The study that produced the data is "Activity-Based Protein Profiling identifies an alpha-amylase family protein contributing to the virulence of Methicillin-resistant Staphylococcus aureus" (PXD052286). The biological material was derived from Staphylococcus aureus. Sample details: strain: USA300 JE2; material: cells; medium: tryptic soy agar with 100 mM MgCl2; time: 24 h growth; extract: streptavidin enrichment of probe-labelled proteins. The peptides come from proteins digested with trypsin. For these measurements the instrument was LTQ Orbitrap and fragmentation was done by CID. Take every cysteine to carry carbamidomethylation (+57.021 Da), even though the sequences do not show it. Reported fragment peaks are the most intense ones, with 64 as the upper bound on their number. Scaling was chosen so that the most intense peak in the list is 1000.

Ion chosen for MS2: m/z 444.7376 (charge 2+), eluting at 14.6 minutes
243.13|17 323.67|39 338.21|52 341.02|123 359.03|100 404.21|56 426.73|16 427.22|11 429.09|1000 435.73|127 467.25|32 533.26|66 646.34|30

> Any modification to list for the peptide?
No modifications to list.

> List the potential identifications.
{"EILEEQK": "very high"}

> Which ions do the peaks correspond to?
ion	m/z
y3 +EQK	404.21
y4 +E	533.26
y5 +L	646.34
y5^2	323.67
b2 +EI	243.13
b3-H2O	338.21
b4-H2O	467.25
precursor-H2O^2	435.73

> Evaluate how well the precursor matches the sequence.
We calculate m/z 444.7373, so the error is +0.7 ppm.